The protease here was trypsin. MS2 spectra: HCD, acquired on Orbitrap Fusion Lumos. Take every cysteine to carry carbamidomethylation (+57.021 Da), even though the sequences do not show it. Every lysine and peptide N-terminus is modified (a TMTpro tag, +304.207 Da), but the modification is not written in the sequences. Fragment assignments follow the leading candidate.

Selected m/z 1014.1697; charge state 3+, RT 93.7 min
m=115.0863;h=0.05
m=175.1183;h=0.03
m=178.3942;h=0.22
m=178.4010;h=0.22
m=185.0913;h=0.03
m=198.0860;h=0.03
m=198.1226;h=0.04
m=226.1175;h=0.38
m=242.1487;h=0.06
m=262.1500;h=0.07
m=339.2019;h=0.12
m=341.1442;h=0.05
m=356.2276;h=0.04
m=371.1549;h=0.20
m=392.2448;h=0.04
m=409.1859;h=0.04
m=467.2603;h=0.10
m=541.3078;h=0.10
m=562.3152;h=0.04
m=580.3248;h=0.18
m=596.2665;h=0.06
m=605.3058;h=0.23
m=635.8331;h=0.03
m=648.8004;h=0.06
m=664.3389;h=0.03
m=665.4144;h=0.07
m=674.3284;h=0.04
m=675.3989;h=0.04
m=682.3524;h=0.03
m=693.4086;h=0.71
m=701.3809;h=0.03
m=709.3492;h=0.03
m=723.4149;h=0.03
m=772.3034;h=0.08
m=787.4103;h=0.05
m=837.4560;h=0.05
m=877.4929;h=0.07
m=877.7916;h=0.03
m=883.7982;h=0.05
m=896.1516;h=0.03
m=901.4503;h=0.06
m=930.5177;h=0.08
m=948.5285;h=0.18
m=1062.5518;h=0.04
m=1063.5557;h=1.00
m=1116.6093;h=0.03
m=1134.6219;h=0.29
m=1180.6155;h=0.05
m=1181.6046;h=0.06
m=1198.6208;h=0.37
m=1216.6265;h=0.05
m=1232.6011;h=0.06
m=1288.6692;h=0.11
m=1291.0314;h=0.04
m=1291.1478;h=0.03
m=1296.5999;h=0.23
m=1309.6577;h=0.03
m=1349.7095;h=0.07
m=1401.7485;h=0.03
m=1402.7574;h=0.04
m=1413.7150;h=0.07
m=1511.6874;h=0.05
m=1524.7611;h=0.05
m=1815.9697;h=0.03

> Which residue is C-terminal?
That is arginine (R).

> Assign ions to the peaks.
175.1183: y(1); 262.1500: y(2); 409.1859: y(3); 605.3058: y(5); 772.3034: y(6); 1296.5999: y(11); 648.8004: y(11)++; 1511.6874: y(13); 392.2448: b(1); 580.3248: b(3); 693.4086: b(4); 877.4929: b(6); 948.5285: b(7); 1063.5557: b(8); 1288.6692: b(10); 1401.7485: b(11); 541.3078: y(5)-CH4SO; 674.3284: y(6)-H3PO4; 787.4103: y(7)-H3PO4; 901.4503: y(8)-H3PO4; 1198.6208: y(11)-H3PO4; 1232.6011: y(11)-CH4SO; 1413.7150: y(13)-H3PO4; 562.3152: b(3)-H2O; 675.3989: b(4)-H2O; 930.5177: b(7)-H2O; 665.4144: a(4); 185.0913: int(PS); 198.1226: int(PQ-CO); 226.1175: int(PQ); 242.1487: int(QL); 339.2019: int(PQL); 341.1442: int(DPQ); 371.1549: int(PSAD); 467.2603: int(PQLQ); 596.2665: int(PSADPQ); 682.3524: int(PQLQSQ); 1402.7574: b(11) isotope

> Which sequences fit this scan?
SSTLPSADPQLQSQPSLNLS[Phospho]PVM[Oxidation]SR
Match confidence: high
Other possibilities: none in contention

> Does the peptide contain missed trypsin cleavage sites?
There are none.

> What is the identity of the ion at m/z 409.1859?
What appears at m/z 409.1859 is y(3), namely the last 3 residues (MSR), charge 1+.